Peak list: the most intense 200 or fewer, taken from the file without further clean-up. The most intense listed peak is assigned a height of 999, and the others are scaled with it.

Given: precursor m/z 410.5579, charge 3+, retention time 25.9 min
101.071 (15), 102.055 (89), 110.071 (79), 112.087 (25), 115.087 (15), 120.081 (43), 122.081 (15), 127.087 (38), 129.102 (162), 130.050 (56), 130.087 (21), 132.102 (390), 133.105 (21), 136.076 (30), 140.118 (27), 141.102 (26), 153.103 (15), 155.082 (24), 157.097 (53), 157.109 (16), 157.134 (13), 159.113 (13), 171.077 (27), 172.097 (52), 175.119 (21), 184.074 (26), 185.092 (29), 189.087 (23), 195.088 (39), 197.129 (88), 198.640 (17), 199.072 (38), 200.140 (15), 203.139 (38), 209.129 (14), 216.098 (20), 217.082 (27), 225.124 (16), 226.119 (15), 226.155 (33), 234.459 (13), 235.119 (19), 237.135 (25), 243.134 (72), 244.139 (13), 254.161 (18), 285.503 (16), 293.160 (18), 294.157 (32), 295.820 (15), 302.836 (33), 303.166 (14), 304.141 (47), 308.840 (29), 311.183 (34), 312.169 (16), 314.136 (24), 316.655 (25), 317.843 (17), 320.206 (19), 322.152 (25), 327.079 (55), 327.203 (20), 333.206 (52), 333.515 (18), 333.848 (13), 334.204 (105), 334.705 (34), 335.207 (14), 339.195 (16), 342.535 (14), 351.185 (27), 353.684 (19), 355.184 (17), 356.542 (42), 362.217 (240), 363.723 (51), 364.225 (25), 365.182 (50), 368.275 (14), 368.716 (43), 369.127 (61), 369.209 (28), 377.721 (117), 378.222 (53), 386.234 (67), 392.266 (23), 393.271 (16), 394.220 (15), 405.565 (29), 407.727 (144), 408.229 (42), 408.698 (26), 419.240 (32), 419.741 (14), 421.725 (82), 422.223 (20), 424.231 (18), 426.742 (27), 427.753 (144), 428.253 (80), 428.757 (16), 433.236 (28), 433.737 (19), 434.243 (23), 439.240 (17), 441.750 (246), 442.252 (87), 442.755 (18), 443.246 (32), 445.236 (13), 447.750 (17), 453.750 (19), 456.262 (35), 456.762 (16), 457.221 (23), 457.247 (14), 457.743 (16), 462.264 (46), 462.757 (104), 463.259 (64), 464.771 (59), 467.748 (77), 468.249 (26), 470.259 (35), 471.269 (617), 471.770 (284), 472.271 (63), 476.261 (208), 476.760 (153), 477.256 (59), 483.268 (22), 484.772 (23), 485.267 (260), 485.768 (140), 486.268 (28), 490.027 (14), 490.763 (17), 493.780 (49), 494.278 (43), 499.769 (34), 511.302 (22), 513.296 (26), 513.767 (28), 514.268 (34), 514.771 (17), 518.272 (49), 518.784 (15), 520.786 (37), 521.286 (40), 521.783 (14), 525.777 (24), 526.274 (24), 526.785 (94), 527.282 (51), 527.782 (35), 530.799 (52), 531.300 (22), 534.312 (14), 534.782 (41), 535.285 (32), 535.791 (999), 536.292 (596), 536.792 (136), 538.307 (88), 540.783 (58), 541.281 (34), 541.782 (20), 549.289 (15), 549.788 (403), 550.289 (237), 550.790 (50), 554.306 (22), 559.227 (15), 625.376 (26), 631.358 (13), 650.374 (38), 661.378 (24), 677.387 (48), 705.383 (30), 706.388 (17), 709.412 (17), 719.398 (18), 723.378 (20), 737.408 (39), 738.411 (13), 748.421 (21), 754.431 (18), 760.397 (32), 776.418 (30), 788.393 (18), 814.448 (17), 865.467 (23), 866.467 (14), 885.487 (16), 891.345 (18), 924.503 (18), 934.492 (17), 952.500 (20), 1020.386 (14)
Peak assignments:
Q immonium: 101.07
E immonium: 102.06
R-NH3 immonium: 112.09
a2: 127.09
y1: 132.10
y1+i: 133.11
b2: 155.08
y2-H2O: 243.13
y2-H2O+i: 244.14
b3-NH3: 294.16
b3: 311.18
b6^2: 334.20
b6^2+i: 334.71
b6^2+2i: 335.21
y6-H2O^2: 351.19
b7-H2O^2: 368.72
b7-NH3^2: 369.21
b7^2: 377.72
b7^2+i: 378.22
b8-NH3^2: 433.24
b8-NH3^2+i: 433.74
b8^2: 441.75
b8^2+i: 442.25
b8^2+2i: 442.76
b9-H2O^2: 476.26
b9-H2O^2+i: 476.76
b9^2: 485.27
b9^2+i: 485.77
b9^2+2i: 486.27
b5: 511.30
b10-H2O^2: 540.78
b10-H2O^2+i: 541.28
b10-H2O^2+2i: 541.78
b10^2: 549.79
b10^2+i: 550.29
b10^2+2i: 550.79
b6-NH3: 650.37
b7-NH3: 737.41
b7-NH3+i: 738.41
b7: 754.43
y7-H2O: 788.39
b8-NH3: 865.47
b8-NH3+i: 866.47
b9-NH3: 952.50
Peptide call: GPRISRSQSEL (prob. 0.99)
Elemental formula: C50H88N18O18
Monoisotopic mass: 1228.6524 Da
Intensity explained: 30%
Backbone bonds with an ion: 8 of 10
From protein: Coiled-coil domain-containing protein 134 (CCDC134, Q9H6E4)
Residues: 219-229
Protein's organism: Homo sapiens

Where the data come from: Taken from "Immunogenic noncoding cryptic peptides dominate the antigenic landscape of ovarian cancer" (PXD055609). Sample organism: Homo sapiens. Experimental condition: clinical group: metastatic ovarian cancer; extract: HLA class I immunopeptidome. The peptides were not produced by a protease digestion step. Mass spectrometer Orbitrap Eclipse, fragmentation HCD.